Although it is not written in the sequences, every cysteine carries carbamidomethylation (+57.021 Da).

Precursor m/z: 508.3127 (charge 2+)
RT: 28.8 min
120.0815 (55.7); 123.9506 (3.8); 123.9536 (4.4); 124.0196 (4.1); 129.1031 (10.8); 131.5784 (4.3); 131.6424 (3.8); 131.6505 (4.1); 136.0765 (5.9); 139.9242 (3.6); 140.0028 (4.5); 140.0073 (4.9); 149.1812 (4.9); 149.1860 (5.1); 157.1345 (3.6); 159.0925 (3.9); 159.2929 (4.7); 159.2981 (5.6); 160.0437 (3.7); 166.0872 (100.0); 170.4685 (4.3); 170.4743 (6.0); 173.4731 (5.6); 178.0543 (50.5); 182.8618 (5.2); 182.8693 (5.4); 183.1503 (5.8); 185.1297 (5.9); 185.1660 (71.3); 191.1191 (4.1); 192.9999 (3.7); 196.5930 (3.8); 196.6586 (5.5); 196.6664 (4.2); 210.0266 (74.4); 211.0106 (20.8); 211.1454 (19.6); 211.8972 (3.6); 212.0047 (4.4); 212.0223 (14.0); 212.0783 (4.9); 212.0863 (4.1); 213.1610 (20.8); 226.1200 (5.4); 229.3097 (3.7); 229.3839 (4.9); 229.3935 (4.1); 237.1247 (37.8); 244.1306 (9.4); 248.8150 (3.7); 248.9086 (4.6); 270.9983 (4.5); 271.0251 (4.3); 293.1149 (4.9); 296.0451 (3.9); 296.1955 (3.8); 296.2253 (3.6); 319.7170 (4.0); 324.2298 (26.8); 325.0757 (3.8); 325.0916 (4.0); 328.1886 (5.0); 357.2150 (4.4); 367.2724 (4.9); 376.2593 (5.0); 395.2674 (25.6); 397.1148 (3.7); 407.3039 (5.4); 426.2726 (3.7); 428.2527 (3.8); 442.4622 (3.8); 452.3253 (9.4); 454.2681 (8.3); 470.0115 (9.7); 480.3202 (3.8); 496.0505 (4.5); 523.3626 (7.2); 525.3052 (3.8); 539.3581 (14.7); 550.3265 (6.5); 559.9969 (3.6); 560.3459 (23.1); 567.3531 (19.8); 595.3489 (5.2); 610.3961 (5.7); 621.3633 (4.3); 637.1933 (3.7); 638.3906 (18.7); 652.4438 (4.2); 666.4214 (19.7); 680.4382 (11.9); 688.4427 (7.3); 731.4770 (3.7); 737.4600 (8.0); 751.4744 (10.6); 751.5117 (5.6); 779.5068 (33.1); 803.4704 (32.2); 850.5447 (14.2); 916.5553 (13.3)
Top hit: VLDKPLLAF
Confidence: 99%
Theoretical neutral mass: 1014.6114 Da; Bonds covered: 7 of 8; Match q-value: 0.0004; Protein: 3-dehydroquinate synthase (aroB, Q1PVR9); Position in protein: 354-362; Precursor neutral mass: 1014.611 Da; Order taken from the database: P5-L6
Ions assigned:
- 166.0872: y1
- 185.1660: a2
- 120.0815: immonium F
- 237.1247: y2
- 779.5068: b7
- 803.4704: y7
- 324.2298: int(PLL)
- 395.2674: int(PLLA)
- 560.3459: y5
- 213.1610: b2
- 666.4214: b6
- 850.5447: b8
- 916.5553: y8
- 452.3253: int(KPLL)
- 454.2681: int(LDKP)
- 688.4427: y6
- 751.5117: a7
- 328.1886: b3
- 357.2150: int(LDK)

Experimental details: The biological source of the sample is Candidatus Kuenenia stuttgartensis. Sample details: run type: fraction series; strain: CSTR1; material: cell extract; extract: size exclusion fraction F18 (0.5 mL); fraction: F18. Proteins were cut into peptides with trypsin. MS2 spectra: HCD, acquired on Orbitrap Fusion.